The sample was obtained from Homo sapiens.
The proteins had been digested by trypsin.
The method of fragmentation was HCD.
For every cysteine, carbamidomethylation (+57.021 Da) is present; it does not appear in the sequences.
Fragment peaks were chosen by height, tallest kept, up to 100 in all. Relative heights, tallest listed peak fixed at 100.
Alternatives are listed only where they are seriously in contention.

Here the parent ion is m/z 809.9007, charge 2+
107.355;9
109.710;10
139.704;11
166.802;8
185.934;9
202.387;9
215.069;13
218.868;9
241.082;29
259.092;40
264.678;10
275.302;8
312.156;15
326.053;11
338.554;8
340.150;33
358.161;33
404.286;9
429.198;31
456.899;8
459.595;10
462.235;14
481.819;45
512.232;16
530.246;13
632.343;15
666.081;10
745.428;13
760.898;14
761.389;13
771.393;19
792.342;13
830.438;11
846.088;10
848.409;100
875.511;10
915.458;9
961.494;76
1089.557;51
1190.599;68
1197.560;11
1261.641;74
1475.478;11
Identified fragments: [(462.235, "y4"), (632.343, "y6 +AV"), (761.389, "y7 +E"), (848.409, "y8 +S"), (961.494, "y9 +L"), (1089.557, "y10 +Q"), (1190.599, "y11 +T"), (1261.641, "y12 +A"), (259.092, "b2 +[Acetyl]-DT"), (358.161, "b3 +V"), (429.198, "b4 +A"), (530.246, "b5 +T"), (771.393, "b7 +QL"), (241.082, "b2-H2O"), (340.150, "b3-H2O"), (512.232, "b5-H2O")]
Best hit: [Acetyl]-DTVATQLSEAVDATR
Posterior probability: 99%
PTMs: acetylation on the N-terminus; Monoisotopic mass: 1617.7846 Da; Mass error: +1.4 ppm; Explained intensity: 67%; Source protein: Perilipin-3 (PLIN3, O60664); Location: 141-155; Taxon: Homo sapiens; Observed mass: 1617.787 Da